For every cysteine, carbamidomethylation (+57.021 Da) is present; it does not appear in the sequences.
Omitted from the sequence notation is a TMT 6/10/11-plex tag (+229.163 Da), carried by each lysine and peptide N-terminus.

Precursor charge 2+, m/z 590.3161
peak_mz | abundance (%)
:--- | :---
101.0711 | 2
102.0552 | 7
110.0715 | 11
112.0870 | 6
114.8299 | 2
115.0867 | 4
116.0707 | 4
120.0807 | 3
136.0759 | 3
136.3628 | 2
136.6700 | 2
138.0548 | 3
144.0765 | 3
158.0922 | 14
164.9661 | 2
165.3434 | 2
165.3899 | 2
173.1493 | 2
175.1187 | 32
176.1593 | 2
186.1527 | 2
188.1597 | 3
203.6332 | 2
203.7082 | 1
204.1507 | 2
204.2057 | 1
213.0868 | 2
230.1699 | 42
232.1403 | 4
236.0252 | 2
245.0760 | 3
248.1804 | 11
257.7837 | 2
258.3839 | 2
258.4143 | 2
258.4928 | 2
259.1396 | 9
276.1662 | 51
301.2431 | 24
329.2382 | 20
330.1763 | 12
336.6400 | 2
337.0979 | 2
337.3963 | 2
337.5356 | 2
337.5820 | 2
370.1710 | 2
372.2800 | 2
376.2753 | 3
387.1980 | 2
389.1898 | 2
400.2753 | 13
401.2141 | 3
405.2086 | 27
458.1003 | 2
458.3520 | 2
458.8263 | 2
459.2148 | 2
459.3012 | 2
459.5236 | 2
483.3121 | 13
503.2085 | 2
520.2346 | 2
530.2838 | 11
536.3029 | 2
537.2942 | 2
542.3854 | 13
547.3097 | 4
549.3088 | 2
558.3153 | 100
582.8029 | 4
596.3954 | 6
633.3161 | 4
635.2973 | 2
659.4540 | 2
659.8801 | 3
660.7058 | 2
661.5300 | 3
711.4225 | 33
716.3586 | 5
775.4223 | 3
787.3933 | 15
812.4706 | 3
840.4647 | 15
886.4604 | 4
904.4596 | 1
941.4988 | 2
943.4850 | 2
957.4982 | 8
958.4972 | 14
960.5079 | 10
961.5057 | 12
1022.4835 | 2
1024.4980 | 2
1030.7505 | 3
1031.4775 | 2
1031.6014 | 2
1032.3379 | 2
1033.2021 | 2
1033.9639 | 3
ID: VAM(ox)IDETR
Confidence in the match: 99%
PTMs: oxidation on M3
Calculated mass: 1178.6168 Da
Cleavages seen: 7 of 7
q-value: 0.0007
Protein match: MICOS complex subunit Mic60 (Immt, Q8CAQ8)
Residues: 644-651
Stretches of unproven order: none
Peaks accounted for: imm E = 102.0552, imm R-NH3 = 112.0870, y1-NH3 = 158.0922, y1 = 175.1187, intact tag = 230.1699, y2-NH3 = 259.1396, y2 = 276.1662, a1 = 301.2431, b1 = 329.2382, a2 = 372.2800, y3-H2O = 387.1980, b2 = 400.2753, y3 = 405.2086, b3-CH4SO = 483.3121, y4-NH3 = 503.2085, y4 = 520.2346, b3 = 547.3097, p-CH4SO++ = 558.3153, b4-CH4SO = 596.3954, y5 = 633.3161, b5-CH4SO = 711.4225, y6-CH4SO = 716.3586, b5 = 775.4223, y7-CH4SO = 787.3933, b6-CH4SO = 840.4647, b6-H2O = 886.4604, b6 = 904.4596

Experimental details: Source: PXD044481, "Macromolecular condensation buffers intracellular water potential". The sample was sourced from Mus musculus. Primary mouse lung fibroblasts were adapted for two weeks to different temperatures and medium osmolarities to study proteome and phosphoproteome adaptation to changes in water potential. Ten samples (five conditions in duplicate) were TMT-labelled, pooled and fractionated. The sample: material: primary lung fibroblasts; tmt channels: control, hypoosmotic, hyperosmotic, low temperature, high temperature (duplicates) mixed in one run. Proteins were subjected to digestion with trypsin. Note that the data were acquired on Q Exactive with HCD fragmentation.